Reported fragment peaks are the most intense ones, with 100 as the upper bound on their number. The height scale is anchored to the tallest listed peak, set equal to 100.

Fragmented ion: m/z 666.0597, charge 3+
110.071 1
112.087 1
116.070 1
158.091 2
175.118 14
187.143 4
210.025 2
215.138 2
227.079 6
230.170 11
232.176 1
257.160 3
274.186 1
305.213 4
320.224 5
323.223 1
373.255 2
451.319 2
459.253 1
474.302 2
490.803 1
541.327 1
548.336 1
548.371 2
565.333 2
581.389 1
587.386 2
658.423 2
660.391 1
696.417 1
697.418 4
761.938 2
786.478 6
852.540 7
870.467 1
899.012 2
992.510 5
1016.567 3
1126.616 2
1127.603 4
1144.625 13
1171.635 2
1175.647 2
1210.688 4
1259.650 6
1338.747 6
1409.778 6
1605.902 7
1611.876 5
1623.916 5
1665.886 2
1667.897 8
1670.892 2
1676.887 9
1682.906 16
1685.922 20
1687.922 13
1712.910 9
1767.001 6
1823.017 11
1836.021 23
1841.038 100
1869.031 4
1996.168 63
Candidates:
1. [TMTpro]-K[TMTpro]DQTEQALTVVR - near certain
Modifications: a TMTpro tag on the N-terminus and a TMTpro tag on K1
Precursor mass error: -1.9 ppm
Observed mass: 1995.157 Da
Order not shown by the fragments: none
Peaks accounted for: 112.087 [imm R-17], 158.091 [y1-17], 175.118 [y1], 257.160 [y2-17], 274.186 [y2], 305.213 [tag ion], 373.255 [y3], 474.302 [y4], 490.803 [b3(2+)], 541.327 [b4(2+)], 587.386 [y5], 658.423 [y6], 761.938 [b8(2+)], 786.478 [y7], 852.540 [b2], 1016.567 [y9], 1126.616 [y10-18], 1127.603 [y10-17], 1144.625 [y10], 1210.688 [b5], 1259.650 [y11], 1338.747 [b6], 1409.778 [b7], 1605.902 [b9-18], 1623.916 [b9], 1996.168 [precursor]

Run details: Enzymatic digestion was performed using trypsin. Recorded on Orbitrap Exploris 480. Multiply charged fragments may be listed at their singly charged m/z, since the data were charge-deconvoluted.